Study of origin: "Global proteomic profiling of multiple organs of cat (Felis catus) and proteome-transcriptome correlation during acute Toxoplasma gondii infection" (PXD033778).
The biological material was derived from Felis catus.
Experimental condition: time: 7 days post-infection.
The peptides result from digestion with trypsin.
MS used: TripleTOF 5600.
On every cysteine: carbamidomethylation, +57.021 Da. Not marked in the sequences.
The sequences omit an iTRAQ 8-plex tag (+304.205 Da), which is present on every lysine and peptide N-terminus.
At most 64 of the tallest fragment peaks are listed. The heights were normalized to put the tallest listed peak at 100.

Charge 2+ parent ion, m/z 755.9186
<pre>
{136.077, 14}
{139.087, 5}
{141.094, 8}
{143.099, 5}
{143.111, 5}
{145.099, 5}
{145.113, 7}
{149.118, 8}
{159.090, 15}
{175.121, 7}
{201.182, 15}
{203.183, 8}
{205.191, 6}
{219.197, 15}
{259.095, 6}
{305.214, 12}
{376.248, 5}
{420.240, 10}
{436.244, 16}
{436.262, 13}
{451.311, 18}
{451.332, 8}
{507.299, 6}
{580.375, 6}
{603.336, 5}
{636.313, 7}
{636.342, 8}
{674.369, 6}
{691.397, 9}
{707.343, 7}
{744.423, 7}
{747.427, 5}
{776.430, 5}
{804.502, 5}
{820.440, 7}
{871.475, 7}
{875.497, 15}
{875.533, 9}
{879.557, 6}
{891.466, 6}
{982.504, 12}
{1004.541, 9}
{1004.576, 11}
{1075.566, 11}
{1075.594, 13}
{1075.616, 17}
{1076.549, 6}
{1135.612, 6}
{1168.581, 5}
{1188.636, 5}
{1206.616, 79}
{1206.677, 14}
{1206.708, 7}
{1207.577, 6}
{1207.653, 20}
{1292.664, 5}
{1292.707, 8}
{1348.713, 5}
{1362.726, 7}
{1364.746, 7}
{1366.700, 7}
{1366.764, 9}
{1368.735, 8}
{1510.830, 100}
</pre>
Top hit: MAEALAQGFIR (0.99)
Modifications: only the fixed ones
Formula: C60[13C]7H111N18[15N]O18S
Fragment ions: y1 at 175.121, y6 at 691.397, y8 at 875.497, y9 at 1004.541, y10 at 1075.594, b1 at 436.262, b2 at 507.299, b3 at 636.342, b5 at 820.440, y5-NH3 at 603.336, y6-NH3 at 674.369, b9-NH3 at 1206.616, precursor-NH3²⁺ at 747.427, intact tag at 305.214